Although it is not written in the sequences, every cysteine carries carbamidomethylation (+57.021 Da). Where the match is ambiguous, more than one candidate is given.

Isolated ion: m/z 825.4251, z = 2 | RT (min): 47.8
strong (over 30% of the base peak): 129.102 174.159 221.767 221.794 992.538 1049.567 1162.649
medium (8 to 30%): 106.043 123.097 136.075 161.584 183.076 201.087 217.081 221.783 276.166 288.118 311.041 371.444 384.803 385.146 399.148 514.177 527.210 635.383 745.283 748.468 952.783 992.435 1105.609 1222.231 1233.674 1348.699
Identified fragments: 276.166 y2 +TR; 635.383 y5 +LFV; 748.468 y6 +I; 992.538 y8 +ED; 1105.609 y9 +I; 1162.649 y10 +G; 1233.674 y11 +A; 1348.699 y12 +D; 201.087 b2 +EA; 183.076 b2-H2O; 399.148 b4-H2O; 527.210 b6-H2O; 217.081 internal TD; 288.118 internal ATD
Peptide: EATDAGIEDILFVTR 0.99
Modified residues: none
Elemental formula: C72H116N18O26
Theoretical neutral mass: 1648.8308 Da
Explained intensity: 50%
Bond coverage: 9 of 14
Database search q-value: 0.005

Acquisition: Experimental condition: organism: Homo sapiens; material: ancient dental calculus. Peptides were generated by digestion with trypsin.